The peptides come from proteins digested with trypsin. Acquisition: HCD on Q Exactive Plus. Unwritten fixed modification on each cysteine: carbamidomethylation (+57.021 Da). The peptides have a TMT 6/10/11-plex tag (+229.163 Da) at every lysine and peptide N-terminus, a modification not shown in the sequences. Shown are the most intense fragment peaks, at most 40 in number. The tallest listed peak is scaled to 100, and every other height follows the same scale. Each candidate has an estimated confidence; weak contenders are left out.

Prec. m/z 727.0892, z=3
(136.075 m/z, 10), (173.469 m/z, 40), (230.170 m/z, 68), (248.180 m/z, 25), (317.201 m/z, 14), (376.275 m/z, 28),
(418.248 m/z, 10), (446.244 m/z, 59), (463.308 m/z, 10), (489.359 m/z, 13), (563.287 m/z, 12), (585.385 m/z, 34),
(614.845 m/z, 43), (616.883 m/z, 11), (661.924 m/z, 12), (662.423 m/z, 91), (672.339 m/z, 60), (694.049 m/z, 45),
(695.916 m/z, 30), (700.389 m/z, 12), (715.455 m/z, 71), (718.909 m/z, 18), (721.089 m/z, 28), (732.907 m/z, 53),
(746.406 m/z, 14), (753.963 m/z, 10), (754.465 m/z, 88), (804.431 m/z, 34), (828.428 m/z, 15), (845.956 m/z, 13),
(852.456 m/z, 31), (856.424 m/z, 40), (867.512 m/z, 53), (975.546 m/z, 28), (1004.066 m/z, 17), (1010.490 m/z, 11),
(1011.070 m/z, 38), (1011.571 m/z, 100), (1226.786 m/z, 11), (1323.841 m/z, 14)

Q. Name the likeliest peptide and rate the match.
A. {"SEPEPSPGPKPELK": 0.99}

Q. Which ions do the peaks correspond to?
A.
662.423 → y8^2+
754.465 → y10^2+
715.455 → y4
230.170 → cleaved tag
672.339 → b4
446.244 → b2
867.512 → y12^2+
732.907 → b10^2+
856.424 → b6
585.385 → y6^2+
376.275 → y1
721.089 → precursor-H2O^3+
828.428 → a6
1323.841 → y8
317.201 → b1
489.359 → y2
845.956 → b12^2+
1010.490 → b8
1226.786 → y7
418.248 → a2